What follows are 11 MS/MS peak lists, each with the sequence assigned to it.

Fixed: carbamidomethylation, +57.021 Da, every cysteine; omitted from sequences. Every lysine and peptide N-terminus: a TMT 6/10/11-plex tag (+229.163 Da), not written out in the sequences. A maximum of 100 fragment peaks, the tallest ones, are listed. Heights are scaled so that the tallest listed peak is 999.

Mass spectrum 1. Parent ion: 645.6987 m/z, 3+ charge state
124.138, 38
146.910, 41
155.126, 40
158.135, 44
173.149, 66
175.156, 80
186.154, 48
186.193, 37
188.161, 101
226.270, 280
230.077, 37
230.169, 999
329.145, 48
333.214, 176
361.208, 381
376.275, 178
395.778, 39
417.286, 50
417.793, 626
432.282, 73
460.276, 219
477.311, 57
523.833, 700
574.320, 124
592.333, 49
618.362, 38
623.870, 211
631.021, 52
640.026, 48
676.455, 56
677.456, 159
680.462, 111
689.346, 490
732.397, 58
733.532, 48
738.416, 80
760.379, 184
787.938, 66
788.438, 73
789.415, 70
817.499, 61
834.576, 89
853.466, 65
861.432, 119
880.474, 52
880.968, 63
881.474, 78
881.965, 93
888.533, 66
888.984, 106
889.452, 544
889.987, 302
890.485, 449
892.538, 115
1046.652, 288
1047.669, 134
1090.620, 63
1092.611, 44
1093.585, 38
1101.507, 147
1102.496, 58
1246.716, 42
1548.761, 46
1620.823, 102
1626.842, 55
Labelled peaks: {"y1": 376.275, "y2": 733.532, "y3": 834.576, "y3²⁺": 417.793, "y5": 1046.652, "y5²⁺": 523.833, "y7²⁺": 623.870, "y9²⁺": 738.416, "y10²⁺": 787.938, "b1": 361.208, "b2": 460.276, "b3": 574.320, "b4": 689.346, "b5": 760.379, "b8": 1101.507, "a1": 333.214, "a2": 432.282, "prec-NH3³⁺": 640.026, "int ND": 230.077, "int VND": 329.145, "whole tag": 230.169, "y10²⁺+i": 788.438}
Suggested sequence: MVNDAEPDTKK, high
Error: -0.5 ppm; Protein's organism: Homo sapiens; Order not shown by the fragments: P7-D8

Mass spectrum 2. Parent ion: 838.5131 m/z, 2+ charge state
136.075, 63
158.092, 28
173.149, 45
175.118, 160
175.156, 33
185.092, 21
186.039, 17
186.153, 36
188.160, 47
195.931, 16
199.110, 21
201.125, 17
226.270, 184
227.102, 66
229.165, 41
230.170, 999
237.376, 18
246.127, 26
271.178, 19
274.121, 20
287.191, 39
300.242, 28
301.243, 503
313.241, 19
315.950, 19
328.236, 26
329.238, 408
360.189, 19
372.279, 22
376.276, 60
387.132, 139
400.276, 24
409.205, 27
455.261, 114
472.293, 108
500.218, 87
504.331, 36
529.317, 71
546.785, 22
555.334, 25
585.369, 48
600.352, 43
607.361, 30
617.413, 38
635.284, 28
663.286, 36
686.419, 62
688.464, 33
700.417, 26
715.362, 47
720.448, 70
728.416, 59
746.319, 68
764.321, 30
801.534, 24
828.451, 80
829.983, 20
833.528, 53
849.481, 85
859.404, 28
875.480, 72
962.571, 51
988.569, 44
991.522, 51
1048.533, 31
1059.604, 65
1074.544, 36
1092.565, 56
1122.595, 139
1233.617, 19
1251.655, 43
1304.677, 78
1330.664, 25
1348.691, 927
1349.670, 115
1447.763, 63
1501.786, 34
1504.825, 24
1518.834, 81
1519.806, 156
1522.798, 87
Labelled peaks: {"y1": 376.276, "y2": 504.331, "y3": 617.413, "y4": 688.464, "y5": 801.534, "b1": 287.191, "b2": 400.276, "b3": 529.317, "b4": 600.352, "b5": 728.416, "b6": 875.480, "b7": 988.569, "b8": 1059.604, "y10-H2O²⁺": 686.419, "a2": 372.279, "a5": 700.417, "prec-NH3²⁺": 829.983, "whole tag": 230.170}
Suggested sequence: GIEAQFLALQK, fairly high
Error: +2.5 ppm; Order not shown by the fragments: none

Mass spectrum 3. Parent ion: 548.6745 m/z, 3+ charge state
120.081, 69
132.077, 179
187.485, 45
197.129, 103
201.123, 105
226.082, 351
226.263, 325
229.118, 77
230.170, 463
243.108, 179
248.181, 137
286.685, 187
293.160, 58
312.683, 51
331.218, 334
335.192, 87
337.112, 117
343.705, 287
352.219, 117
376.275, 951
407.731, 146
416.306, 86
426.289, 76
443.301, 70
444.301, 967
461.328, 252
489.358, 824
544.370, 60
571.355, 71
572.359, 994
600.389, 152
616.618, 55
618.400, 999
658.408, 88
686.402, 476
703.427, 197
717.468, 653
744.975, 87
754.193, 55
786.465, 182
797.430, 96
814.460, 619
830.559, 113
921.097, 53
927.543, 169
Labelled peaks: {"y1": 376.275, "y2": 489.358, "y3": 618.400, "y4": 717.468, "y5": 830.559, "b1": 331.218, "b2": 444.301, "b3": 572.359, "b4": 686.402, "b5": 814.460, "b6": 927.543, "y3-H2O": 600.389, "b2-H2O": 426.289, "b5-NH3": 797.430, "a2": 416.306, "a3": 544.370, "a4": 658.408, "a5": 786.465, "int VE-CO": 201.123, "int VE": 229.118, "int QN": 243.108, "whole tag": 230.170}
Suggested sequence: TLQNQLVELK, high
Error: -0.4 ppm; Protein's organism: Homo sapiens; Order not shown by the fragments: none

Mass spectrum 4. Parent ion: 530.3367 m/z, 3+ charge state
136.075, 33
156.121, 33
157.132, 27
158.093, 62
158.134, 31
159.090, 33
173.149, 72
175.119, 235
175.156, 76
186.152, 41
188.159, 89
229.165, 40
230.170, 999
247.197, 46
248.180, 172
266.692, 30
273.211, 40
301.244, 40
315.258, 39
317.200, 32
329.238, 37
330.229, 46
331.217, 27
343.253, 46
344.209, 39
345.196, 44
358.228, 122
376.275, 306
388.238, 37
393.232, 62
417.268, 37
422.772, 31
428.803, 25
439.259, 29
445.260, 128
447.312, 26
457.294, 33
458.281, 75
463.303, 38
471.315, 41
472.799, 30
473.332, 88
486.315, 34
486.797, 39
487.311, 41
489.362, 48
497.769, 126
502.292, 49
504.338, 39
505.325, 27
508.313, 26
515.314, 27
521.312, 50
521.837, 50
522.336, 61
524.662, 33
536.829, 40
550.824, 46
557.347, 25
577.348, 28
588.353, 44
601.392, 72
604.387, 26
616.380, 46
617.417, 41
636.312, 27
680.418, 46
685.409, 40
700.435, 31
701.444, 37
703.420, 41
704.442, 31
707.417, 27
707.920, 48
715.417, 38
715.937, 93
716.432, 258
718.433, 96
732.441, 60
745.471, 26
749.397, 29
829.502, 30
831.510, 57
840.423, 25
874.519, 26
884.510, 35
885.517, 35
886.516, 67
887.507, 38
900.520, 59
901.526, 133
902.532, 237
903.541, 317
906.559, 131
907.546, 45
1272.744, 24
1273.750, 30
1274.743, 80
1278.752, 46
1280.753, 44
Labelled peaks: {"y1": 376.275, "y2": 489.362, "y3": 617.417, "y4": 745.471, "y5": 874.519, "b1": 358.228, "b3²⁺": 422.772, "b4²⁺": 486.797, "b5²⁺": 550.824, "a1": 330.229, "prec-NH3³⁺": 524.662, "whole tag": 230.170}
Suggested sequence: QKEQQLK, fairly high
Error: -2.1 ppm; Protein's organism: Homo sapiens; Order not shown by the fragments: none

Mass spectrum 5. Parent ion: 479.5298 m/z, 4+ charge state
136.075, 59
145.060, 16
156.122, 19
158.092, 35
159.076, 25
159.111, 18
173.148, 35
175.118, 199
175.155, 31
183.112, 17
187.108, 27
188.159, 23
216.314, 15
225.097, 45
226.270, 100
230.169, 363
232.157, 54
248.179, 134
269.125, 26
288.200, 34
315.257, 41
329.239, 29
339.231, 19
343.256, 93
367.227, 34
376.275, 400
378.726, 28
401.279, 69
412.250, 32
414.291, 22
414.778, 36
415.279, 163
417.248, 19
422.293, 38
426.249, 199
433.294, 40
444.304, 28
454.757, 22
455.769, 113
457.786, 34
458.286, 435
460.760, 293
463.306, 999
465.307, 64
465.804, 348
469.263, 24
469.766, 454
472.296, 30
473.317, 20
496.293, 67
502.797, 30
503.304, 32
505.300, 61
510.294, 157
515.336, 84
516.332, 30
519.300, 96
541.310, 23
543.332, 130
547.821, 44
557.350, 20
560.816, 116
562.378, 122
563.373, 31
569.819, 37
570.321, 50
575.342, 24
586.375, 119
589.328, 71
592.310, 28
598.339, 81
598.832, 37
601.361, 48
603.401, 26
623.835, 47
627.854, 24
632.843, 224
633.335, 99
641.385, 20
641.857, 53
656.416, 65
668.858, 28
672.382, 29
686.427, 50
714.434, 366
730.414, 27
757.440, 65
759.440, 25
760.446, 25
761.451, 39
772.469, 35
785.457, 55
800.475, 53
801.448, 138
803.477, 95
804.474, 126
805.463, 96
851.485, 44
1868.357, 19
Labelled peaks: {"y1": 376.275, "y2": 463.306, "y2²⁺": 232.157, "y3": 562.378, "b1": 343.256, "b2": 444.304, "b3": 515.336, "b4": 586.375, "b5": 714.434, "b6": 851.485, "b6²⁺": 426.249, "b7²⁺": 469.766, "b8²⁺": 519.300, "b9²⁺": 569.819, "b10²⁺": 598.339, "b11²⁺": 641.857, "y6-NH3": 760.446, "b6-H2O²⁺": 417.248, "b7-H2O²⁺": 460.760, "b8-H2O²⁺": 510.294, "b9-H2O²⁺": 560.816, "b10-H2O²⁺": 589.328, "b11-H2O²⁺": 632.843, "b11-NH3²⁺": 633.335, "b12-NH3²⁺": 668.858, "a1": 315.257, "int GS": 145.060, "int TG": 159.076, "int SV-CO": 159.111, "int SV": 187.108, "int HS": 225.097, "whole tag": 230.169, "b9²⁺+i": 570.321}
Suggested sequence: ITAAQHSVTGSAVSK, high
Error: -2.0 ppm; Protein's organism: Homo sapiens; Order not shown by the fragments: none

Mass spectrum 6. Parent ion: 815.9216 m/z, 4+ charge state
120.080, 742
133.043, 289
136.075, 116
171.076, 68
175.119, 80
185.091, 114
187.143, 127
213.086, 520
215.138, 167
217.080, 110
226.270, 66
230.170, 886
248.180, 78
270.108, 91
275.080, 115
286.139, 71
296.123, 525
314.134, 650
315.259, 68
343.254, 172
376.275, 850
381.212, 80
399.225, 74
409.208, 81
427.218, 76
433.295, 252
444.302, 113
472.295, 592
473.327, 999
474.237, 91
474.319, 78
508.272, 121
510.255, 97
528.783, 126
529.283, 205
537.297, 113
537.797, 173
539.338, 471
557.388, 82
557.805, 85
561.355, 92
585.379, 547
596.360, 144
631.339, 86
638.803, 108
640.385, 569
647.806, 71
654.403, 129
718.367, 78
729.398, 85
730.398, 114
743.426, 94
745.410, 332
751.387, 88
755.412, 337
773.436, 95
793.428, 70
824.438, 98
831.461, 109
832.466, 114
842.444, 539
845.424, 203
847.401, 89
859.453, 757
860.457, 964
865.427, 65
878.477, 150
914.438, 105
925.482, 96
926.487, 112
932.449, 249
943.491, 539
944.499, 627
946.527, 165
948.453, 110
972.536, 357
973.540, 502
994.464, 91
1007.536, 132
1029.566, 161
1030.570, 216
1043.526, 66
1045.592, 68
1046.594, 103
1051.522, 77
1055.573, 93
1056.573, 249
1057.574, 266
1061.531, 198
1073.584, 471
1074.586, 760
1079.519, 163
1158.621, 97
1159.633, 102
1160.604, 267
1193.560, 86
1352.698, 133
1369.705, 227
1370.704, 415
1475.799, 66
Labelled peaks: {"y1": 376.275, "y2": 473.327, "b1": 343.254, "b6": 878.477, "b7²⁺": 508.272, "b8²⁺": 557.805, "b9²⁺": 631.339, "b11²⁺": 729.398, "b12²⁺": 793.428, "a1": 315.259, "immonium F": 120.080, "immonium C(cam)": 133.043, "immonium Y": 136.075, "whole tag": 230.170}
Suggested sequence: IYATEAHVFPVQPPFAEGSDECLPK, fairly high
Error: -1.7 ppm; Protein's organism: Homo sapiens; Order not shown by the fragments: Y2-A6, P10-V11, P13-L23

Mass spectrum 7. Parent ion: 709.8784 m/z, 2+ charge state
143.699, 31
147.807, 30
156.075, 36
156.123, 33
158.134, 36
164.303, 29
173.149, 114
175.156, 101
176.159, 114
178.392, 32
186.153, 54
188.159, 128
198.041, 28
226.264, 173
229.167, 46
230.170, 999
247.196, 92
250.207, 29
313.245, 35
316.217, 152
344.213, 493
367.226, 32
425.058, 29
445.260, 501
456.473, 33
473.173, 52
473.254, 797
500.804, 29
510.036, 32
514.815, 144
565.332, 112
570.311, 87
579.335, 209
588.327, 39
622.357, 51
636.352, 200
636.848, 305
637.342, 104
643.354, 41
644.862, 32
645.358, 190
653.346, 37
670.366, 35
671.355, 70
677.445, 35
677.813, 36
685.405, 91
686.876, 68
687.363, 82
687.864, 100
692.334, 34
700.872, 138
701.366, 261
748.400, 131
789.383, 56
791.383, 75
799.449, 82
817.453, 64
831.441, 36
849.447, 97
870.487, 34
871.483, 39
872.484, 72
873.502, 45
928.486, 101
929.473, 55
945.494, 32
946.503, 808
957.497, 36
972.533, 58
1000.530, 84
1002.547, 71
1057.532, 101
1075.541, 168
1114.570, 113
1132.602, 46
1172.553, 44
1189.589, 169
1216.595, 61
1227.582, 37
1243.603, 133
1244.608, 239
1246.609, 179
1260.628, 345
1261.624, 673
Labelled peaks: {"y4": 748.400, "y5": 849.447, "y6": 946.503, "y7": 1075.541, "b1": 344.213, "b2": 473.254, "b3": 570.311, "b4": 671.355, "b5²⁺": 514.815, "b6²⁺": 579.335, "b7²⁺": 636.352, "y5-H2O": 831.441, "y6-H2O": 928.486, "y6-NH3": 929.473, "y7-H2O": 1057.532, "b4-H2O": 653.346, "a1": 316.217, "a2": 445.260, "prec-H2O²⁺": 700.872, "prec-NH3²⁺": 701.366, "int EPTK": 685.405, "int PTKEN": 799.449, "whole tag": 230.170, "b7²⁺+i": 636.848}
Suggested sequence: NEPTKENE, high
Error: -2.3 ppm; Protein's organism: Homo sapiens; Order not shown by the fragments: none

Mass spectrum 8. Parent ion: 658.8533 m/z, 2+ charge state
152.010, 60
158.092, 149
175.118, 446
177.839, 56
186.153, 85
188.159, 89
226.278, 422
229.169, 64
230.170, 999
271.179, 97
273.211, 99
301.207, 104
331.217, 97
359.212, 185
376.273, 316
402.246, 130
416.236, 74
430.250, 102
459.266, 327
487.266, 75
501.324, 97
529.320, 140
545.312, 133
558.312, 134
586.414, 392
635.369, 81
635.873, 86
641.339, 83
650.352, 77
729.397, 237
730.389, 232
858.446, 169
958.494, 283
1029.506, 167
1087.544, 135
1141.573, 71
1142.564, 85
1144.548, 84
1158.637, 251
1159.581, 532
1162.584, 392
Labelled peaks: {"y1": 175.118, "y4": 402.246, "y5": 459.266, "y10": 958.494, "b1": 359.212, "b2": 416.236, "b3": 529.320, "b5": 729.397, "b6": 858.446, "b9": 1029.506, "y1-NH3": 158.092, "y2-NH3": 271.179, "y7-H2O": 641.339, "a1": 331.217, "a3": 501.324, "whole tag": 230.170}
Suggested sequence: EGLEAEGGGLR, high
Error: -1.1 ppm; Protein's organism: Homo sapiens; Order not shown by the fragments: E4-A5

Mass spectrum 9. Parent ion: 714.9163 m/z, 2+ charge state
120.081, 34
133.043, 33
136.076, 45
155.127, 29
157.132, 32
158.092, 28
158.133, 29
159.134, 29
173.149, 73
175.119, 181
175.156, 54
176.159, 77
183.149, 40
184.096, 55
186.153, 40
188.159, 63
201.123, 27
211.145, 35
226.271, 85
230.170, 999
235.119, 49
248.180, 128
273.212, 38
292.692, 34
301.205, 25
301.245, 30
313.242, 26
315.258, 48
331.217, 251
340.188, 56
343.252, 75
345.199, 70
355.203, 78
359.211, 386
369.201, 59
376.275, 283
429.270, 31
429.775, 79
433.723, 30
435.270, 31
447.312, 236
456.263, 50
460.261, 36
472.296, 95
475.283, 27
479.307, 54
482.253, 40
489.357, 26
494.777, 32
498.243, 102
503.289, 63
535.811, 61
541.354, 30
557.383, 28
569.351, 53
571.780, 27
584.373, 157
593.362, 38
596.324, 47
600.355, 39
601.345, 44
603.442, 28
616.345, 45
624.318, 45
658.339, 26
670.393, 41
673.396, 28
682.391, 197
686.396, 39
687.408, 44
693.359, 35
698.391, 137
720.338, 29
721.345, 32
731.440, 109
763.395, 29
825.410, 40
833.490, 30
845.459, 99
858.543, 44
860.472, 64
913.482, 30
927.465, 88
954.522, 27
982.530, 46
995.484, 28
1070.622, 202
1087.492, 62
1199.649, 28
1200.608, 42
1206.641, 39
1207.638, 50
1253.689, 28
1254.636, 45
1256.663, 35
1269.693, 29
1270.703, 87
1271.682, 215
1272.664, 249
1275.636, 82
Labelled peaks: {"y1": 376.275, "y2": 447.312, "y3": 584.373, "y4": 731.440, "y5": 860.472, "y7": 1070.622, "y7²⁺": 535.811, "b1": 359.211, "b2": 456.263, "b3": 569.351, "b4": 698.391, "b5": 845.459, "b6": 982.530, "a1": 331.217, "a3": 541.354, "a4": 670.393, "a6": 954.522, "int PLE": 340.188, "int PLEFH": 624.318, "immonium F": 120.081, "whole tag": 230.170}
Suggested sequence: EPLEFHAK, high
Error: +0.1 ppm; Protein's organism: Homo sapiens; Order not shown by the fragments: none

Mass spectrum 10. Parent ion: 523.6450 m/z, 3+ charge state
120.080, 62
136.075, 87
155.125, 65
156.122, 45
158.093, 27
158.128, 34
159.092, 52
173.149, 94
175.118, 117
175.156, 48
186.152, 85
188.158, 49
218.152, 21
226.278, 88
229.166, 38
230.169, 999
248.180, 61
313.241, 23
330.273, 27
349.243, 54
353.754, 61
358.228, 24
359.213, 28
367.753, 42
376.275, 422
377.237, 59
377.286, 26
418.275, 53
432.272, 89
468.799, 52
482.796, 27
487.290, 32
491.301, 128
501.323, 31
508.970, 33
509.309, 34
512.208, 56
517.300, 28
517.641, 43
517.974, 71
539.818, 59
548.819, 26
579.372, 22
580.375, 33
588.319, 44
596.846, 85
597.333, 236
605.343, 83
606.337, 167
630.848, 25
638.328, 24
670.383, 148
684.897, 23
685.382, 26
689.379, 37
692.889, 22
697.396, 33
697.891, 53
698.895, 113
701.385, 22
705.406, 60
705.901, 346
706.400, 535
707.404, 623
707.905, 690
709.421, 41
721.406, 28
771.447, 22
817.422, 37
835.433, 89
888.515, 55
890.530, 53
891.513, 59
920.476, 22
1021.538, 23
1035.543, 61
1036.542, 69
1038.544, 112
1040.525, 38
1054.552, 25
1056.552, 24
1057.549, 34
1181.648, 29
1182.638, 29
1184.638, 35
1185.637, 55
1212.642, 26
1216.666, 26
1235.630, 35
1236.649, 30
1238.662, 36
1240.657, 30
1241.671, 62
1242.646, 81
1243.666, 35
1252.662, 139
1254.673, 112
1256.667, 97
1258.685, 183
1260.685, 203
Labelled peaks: {"y1": 376.275, "y2": 491.301, "y3": 605.343, "y5": 835.433, "y6²⁺": 596.846, "b1": 377.237, "b2²⁺": 367.753, "b3²⁺": 432.272, "b4²⁺": 482.796, "b5²⁺": 539.818, "b6²⁺": 597.333, "y3-NH3": 588.319, "y5-H2O": 817.422, "a1": 349.243, "prec-H2O³⁺": 517.641, "prec-NH3³⁺": 517.974, "immonium F": 120.080, "whole tag": 230.169}
Suggested sequence: FKETNDK, high
Error: -3.0 ppm; Protein's organism: Homo sapiens; Order not shown by the fragments: none

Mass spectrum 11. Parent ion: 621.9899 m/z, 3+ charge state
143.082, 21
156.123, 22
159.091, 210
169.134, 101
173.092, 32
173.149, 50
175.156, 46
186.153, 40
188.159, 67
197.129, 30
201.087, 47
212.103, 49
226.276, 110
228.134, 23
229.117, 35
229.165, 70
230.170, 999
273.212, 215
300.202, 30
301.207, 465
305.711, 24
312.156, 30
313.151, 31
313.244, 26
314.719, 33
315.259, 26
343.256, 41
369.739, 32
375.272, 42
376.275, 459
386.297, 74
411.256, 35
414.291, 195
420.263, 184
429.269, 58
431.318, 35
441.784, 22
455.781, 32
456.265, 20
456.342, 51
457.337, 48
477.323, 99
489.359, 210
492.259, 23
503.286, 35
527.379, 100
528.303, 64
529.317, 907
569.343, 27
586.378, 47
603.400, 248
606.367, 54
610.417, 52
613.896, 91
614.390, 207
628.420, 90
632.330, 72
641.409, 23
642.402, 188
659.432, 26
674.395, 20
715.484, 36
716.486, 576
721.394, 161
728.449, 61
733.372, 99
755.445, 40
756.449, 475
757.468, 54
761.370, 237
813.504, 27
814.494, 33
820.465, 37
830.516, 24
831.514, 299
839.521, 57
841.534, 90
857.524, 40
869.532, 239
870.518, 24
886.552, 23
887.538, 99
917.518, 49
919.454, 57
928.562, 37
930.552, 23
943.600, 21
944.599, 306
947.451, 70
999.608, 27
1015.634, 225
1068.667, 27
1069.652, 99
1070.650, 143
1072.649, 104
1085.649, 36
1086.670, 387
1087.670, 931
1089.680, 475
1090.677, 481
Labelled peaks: {"y1": 376.275, "y2": 477.323, "y3": 606.367, "y4": 721.394, "y5": 820.465, "y6": 917.518, "b1": 343.256, "b2": 503.286, "b3": 632.330, "b4": 761.370, "b5": 947.451, "a1": 315.259, "a4": 733.372, "a5": 919.454, "immonium W": 159.091, "whole tag": 230.170}
Suggested sequence: LCEEWPVDETK, fairly high
Error: -0.6 ppm; Protein's organism: Homo sapiens; Order not shown by the fragments: none

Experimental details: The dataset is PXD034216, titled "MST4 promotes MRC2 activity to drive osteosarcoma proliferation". Sample origin: Homo sapiens. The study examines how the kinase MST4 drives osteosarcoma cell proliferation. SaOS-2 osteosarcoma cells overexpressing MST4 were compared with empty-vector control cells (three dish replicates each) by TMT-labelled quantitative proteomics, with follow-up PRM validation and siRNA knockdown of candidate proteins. Sample conditions: strain: SaOS-2; material: osteosarcoma cells; tmt mix: MST4 overexpression and empty vector control, three replicates each. The protease here was trypsin. The mass spectrometer used was Orbitrap Fusion, with HCD as the fragmentation method.